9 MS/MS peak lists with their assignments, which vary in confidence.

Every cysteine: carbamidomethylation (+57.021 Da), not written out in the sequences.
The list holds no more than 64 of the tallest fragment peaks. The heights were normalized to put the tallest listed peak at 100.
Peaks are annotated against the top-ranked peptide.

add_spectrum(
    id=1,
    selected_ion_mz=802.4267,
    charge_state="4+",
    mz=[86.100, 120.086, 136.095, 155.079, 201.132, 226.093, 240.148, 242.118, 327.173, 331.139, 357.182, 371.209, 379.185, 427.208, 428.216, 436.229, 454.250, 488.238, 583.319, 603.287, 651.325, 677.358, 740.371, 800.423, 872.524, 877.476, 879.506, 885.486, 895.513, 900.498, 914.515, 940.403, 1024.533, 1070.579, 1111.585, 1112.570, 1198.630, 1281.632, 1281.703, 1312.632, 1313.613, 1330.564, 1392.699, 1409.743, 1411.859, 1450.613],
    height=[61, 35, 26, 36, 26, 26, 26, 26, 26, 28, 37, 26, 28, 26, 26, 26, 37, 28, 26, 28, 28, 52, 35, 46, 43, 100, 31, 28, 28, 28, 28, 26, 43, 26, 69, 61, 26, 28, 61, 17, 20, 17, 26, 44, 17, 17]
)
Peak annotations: 677.358 [y6], 877.476 [y8], 1024.533 [y9], 1111.585 [y10], 1281.703 [y12], 1409.743 [y13], 1070.579 [y21++], 800.423 [b9], 1392.699 [y13-NH3], 895.513 [b10-H2O], 242.118 [SPG internal], 327.173 [PGAT internal], 357.182 [LQD internal], 86.100 [immonium L/I]
Peptide call: LVATSPGSSLPGATSASSLLQGLSFSLQDISSK (prob. 0.60)

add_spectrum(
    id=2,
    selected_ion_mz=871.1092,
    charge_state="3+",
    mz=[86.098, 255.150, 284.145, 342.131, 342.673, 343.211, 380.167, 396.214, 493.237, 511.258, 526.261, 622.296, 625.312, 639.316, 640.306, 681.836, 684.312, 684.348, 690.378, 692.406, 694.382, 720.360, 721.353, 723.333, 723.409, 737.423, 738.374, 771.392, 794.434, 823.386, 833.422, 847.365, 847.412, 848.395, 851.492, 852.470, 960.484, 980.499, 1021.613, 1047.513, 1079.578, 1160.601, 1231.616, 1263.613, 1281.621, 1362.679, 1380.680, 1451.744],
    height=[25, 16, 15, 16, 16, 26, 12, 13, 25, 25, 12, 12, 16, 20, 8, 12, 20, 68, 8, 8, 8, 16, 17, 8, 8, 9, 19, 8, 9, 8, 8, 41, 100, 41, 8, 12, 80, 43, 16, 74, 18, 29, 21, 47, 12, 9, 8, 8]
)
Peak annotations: 343.211 [y3], 342.673 [y6++], 960.484 [y8], 1047.513 [y9], 1160.601 [y10], 1231.616 [y11], 511.258 [b6], 639.316 [b7], 738.374 [b8], 980.499 [b10], 1079.578 [b11], 1281.621 [b13], 1380.680 [b14], 1451.744 [b15], 255.150 [y2-NH3], 493.237 [b6-H2O], 720.360 [b8-H2O], 721.353 [b8-NH3], 1263.613 [b13-H2O], 1362.679 [b14-H2O], 342.131 [PED internal], 86.098 [immonium L/I]
Peptide call: EGGPGLQVLEVDSVALSLYPEDAPR (prob. 0.99)
PTMs: none
Elemental formula: C115H183N29O40
Calculated monoisotopic mass: 2610.3177 Da
Mass error: -4.6 ppm
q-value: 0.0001
Residues whose order the peaks leave open: E1-L6, L9-E10, D12-S13, L18-Y19, P20-D22, A23-R25

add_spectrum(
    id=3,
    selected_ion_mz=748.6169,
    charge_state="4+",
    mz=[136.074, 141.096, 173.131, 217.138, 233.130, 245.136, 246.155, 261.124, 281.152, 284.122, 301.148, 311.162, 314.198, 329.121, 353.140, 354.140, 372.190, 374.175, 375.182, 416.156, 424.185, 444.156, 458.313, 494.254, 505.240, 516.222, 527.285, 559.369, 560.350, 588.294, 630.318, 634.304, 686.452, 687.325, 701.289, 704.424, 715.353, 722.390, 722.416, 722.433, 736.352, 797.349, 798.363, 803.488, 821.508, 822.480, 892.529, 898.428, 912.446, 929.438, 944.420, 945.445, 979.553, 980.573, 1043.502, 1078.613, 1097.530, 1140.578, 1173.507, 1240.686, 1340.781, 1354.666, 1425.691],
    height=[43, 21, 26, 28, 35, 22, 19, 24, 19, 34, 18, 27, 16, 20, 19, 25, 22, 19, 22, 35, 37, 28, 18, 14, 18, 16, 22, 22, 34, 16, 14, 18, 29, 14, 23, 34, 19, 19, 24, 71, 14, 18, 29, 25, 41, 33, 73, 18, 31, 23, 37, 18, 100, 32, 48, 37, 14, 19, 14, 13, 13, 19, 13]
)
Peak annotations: 246.155 [y2], 458.313 [y4], 722.416 [y6], 892.529 [y8], 979.553 [y9], 1078.613 [y10], 245.136 [b2], 374.175 [b3], 797.349 [b6], 944.420 [b7], 1043.502 [b8], 803.488 [y7-H2O], 217.138 [a2], 284.122 [PAD internal], 424.185 [PYY internal], 444.156 [PADC internal], 136.074 [immonium Y]
Peptide call: LMEPYYFVEVQAPADCVSAVYTVLAR (prob. 0.90)
PTMs: only the fixed ones
Elemental formula: C137H207N31O40S2
Calculated monoisotopic mass: 2990.4558 Da
Mass error: -5.8 ppm
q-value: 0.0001
Residues whose order the peaks leave open: L1-M2, P4-Y6, E9-C16, A19-V20, Y21-T22, V23-L24, A25-R26

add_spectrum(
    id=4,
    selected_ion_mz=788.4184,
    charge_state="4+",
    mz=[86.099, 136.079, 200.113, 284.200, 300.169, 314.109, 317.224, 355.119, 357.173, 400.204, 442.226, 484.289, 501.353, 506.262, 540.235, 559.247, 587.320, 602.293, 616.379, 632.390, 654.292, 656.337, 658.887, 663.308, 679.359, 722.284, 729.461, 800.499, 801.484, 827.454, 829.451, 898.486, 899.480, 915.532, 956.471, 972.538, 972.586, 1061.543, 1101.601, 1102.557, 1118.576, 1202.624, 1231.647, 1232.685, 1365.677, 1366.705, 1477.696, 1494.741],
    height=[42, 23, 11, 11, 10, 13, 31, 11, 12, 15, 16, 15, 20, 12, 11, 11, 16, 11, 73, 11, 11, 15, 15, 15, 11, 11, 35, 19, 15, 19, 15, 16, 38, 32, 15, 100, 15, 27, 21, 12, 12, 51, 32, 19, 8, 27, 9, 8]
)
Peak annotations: 317.224 [y3], 616.379 [y6], 729.461 [y7], 800.499 [y8], 915.532 [y9], 972.538 [y10], 1101.601 [y11], 1202.624 [y12], 1365.677 [y13], 1494.741 [y14], 827.454 [b7], 898.486 [b8], 1061.543 [b9], 1231.647 [b11], 1118.576 [b20++], 300.169 [y6-NH3++], 1477.696 [y14-NH3], 284.200 [LGL internal], 86.099 [immonium L/I], 136.079 [immonium Y]
Peptide call: IVGNKWEAYLGLLQAEYTEGDALDALGLK (prob. 0.90)
PTMs: none
Elemental formula: C144H224N34O45
Calculated monoisotopic mass: 3149.6285 Da
Mass error: +5.1 ppm
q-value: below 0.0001
Residues whose order the peaks leave open: I1-E7, L10-G11, L12-A15, D24-L26, G27-K29

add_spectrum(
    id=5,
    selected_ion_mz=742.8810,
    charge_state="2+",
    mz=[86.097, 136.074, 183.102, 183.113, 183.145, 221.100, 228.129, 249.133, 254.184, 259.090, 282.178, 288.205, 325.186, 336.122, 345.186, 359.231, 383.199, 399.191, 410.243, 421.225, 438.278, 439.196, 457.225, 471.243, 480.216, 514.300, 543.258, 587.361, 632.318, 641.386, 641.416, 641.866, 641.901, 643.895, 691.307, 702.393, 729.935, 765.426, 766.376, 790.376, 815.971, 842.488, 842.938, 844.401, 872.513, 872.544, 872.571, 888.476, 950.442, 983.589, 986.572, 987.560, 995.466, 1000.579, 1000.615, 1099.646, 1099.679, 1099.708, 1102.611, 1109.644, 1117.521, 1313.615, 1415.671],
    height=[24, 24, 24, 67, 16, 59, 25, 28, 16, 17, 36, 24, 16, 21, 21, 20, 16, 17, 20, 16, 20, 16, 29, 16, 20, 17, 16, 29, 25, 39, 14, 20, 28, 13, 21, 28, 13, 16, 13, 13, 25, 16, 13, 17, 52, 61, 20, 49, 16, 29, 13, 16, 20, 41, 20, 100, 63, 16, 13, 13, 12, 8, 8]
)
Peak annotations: 288.205 [y2], 587.361 [y5], 702.393 [y6], 888.476 [y8], 987.560 [y9], 383.199 [b4], 480.216 [b5-H2O], 86.097 [immonium L/I]
Peptide call: LGPDDVSVDIDAIR (prob. 0.90)
PTMs: none
Elemental formula: C63H105N17O24
Calculated monoisotopic mass: 1483.7518 Da
Mass error: -3.0 ppm
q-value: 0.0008
Residues whose order the peaks leave open: L1-D4, S7-V8, I10-A12, I13-R14

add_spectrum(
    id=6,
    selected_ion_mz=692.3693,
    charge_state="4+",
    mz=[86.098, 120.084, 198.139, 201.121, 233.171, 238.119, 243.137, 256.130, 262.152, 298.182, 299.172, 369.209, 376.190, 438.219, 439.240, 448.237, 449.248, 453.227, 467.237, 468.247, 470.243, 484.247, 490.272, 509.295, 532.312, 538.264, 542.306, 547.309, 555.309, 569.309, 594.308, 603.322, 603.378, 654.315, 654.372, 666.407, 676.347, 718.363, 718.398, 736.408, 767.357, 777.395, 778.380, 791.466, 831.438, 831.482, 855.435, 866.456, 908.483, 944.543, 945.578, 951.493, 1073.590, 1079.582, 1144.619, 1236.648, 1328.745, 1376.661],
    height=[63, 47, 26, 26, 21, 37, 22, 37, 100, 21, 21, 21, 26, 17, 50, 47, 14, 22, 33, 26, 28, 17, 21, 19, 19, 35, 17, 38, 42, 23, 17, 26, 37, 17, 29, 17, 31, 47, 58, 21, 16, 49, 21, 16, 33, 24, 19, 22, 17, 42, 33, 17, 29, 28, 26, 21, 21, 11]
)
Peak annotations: 262.152 [y2], 718.363 [y6], 944.543 [y8], 1073.590 [y9], 1144.619 [y10], 1328.745 [y12], 484.247 [b4], 538.264 [b5-NH3], 238.119 [PSA-H2O internal], 256.130 [PSA internal], 299.172 [NLA internal], 86.098 [immonium L/I]
Peptide call: QQNLAVSESPVTPSALAELLDLLDSR (prob. 0.90)
PTMs: none
Elemental formula: C119H200N32O43
Calculated monoisotopic mass: 2765.4447 Da
Mass error: +1.2 ppm
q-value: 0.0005
Residues whose order the peaks leave open: Q1-L4, A5-S14, A15-L16, D21-D24, S25-R26

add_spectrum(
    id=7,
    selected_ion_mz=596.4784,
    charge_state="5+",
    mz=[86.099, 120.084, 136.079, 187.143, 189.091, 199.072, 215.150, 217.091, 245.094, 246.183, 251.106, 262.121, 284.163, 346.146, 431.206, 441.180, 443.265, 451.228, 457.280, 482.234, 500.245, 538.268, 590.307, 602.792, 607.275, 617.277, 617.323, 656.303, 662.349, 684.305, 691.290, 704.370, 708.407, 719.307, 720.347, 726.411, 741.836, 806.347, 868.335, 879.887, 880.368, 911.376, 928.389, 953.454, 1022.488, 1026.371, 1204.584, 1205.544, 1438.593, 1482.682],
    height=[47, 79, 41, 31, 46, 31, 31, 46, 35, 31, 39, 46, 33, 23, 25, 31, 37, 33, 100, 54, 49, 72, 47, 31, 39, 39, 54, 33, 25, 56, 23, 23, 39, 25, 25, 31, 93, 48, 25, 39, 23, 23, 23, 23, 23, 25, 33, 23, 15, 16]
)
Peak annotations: 246.183 [y2], 457.280 [y4], 617.323 [y5], 451.228 [y7++], 538.268 [y9++], 684.305 [y11++], 741.836 [y12++], 806.347 [y13++], 879.887 [y14++], 189.091 [b2], 928.389 [y15-NH3++], 284.163 [b3-H2O], 726.411 [b7-H2O], 86.099 [immonium L/I], 120.084 [immonium F], 136.079 [immonium Y]
Peptide call: STLIDTLFNTNFEDYESSHFCPNVK (prob. 0.90)
PTMs: only the fixed ones
Elemental formula: C132H192N32O45S
Calculated monoisotopic mass: 2977.3440 Da
Mass error: +3.9 ppm
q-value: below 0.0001
Residues whose order the peaks leave open: S1-T2, L3-N11, Y15-E16, H19-F20, P22-N23, V24-K25

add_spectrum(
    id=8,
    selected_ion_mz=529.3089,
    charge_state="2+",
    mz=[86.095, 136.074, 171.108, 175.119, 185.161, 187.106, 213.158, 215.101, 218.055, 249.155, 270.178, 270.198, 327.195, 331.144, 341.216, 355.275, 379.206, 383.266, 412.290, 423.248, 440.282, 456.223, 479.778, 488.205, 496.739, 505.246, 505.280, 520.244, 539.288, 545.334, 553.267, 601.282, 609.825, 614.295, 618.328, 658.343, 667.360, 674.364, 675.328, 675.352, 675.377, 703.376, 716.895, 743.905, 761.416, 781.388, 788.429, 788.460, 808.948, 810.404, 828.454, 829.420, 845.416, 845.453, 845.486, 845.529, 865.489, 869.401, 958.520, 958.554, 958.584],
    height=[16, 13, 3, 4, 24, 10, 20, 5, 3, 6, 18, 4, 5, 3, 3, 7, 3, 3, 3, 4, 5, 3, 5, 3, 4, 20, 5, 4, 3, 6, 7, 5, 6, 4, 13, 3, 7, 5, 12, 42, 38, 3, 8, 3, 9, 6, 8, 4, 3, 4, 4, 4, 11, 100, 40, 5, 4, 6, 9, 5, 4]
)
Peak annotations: 175.119 [y1], 505.246 [y4], 618.328 [y5], 675.352 [y6], 788.460 [y7], 845.453 [y8], 958.554 [y9], 479.778 [y9++], 213.158 [b2], 270.178 [b3], 383.266 [b4], 440.282 [b5], 658.343 [y6-NH3], 828.454 [y8-NH3], 865.489 [b9-H2O], 185.161 [a2], 412.290 [a5], 331.144 [LGC internal], 341.216 [LGLG internal], 86.095 [immonium L/I]
Peptide call: VLGLGLGCLR (prob. 0.99)
PTMs: only the fixed ones
Elemental formula: C46H84N14O12S
Calculated monoisotopic mass: 1056.6114 Da
Mass error: -7.7 ppm
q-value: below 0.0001
Residues whose order the peaks leave open: G7-L9

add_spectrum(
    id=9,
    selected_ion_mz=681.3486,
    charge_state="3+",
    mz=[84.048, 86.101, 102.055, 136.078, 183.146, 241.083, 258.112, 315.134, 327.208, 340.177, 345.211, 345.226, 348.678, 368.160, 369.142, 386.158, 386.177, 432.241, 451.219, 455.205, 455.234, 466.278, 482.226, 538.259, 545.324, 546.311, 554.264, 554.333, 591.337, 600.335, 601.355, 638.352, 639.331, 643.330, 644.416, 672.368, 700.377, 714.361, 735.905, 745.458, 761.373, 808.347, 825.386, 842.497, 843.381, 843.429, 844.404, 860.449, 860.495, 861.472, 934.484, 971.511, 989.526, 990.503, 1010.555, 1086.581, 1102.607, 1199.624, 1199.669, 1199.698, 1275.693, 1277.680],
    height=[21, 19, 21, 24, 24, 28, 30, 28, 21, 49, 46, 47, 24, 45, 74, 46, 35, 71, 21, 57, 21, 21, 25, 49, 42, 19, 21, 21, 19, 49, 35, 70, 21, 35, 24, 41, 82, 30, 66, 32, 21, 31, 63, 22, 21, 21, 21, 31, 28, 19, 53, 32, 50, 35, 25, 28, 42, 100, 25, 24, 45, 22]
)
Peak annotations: 345.211 [y3], 432.241 [y4], 545.324 [y5], 644.416 [y6], 745.458 [y7], 860.495 [y8], 989.526 [y9], 1102.607 [y10], 1199.669 [y11], 600.335 [y11++], 258.112 [b2], 386.177 [b3], 714.361 [b6], 843.381 [b7], 327.208 [y3-H2O], 843.429 [y8-NH3], 971.511 [y9-H2O], 591.337 [y11-H2O++], 241.083 [b2-NH3], 368.160 [b3-H2O], 369.142 [b3-NH3], 482.226 [b4-NH3], 825.386 [b7-H2O], 102.055 [immonium E]
Peptide call: QEQINTEPLEDTVLSPTK (prob. 0.90)
PTMs: none
Elemental formula: C87H144N22O34
Calculated monoisotopic mass: 2041.0215 Da
Mass error: +1.2 ppm
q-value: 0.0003
Residues whose order the peaks leave open: Q1-E2, I4-T6, P16-K18

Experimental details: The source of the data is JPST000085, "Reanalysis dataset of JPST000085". Sample species: Homo sapiens. The proteins underwent trypsin digestion. These spectra were measured on TripleTOF 5600.